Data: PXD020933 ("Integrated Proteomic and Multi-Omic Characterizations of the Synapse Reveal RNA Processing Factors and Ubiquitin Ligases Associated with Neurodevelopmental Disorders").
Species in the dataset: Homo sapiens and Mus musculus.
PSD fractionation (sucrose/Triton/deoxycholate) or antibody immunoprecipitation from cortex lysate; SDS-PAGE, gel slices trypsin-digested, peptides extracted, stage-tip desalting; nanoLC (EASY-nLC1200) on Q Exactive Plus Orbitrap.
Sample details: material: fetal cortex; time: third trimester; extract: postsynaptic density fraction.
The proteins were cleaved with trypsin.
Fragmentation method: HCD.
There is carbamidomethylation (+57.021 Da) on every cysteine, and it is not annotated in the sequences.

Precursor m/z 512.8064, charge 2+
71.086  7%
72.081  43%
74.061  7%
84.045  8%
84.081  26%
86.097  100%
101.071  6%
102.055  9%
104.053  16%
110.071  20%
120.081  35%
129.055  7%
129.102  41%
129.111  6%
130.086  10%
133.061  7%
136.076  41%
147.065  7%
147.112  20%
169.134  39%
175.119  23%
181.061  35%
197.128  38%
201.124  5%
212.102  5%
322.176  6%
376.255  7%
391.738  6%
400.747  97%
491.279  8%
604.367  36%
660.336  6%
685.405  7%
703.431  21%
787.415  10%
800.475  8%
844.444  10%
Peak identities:
Imm-V 72.081
Imm-T 74.061
a1 84.045
Imm-K-NH3 84.081
Imm-L/I 86.097
Imm-Q 101.071
y1-H2O 129.102
y1-NH3 130.086
y1 147.112
a2 197.128
b3 322.176
y3 376.255
y7-H2O++ 391.738
y7++ 400.747
y4 491.279
y5 604.367
y6 703.431
y7 800.475
Proposed peptide: [-17.0265]-QLPVLDKTK
ID confidence: 99%
Chemical formula: C47H81N11O14 | Calculated monoisotopic mass: 1023.5964 Da | Mass error: +1.8 ppm | Share of listed intensity explained: 62% | Bond coverage: 6 of 8 | Observed mass: 1023.598 Da | Residues whose order the peaks leave open: Q1-L2, K7-T8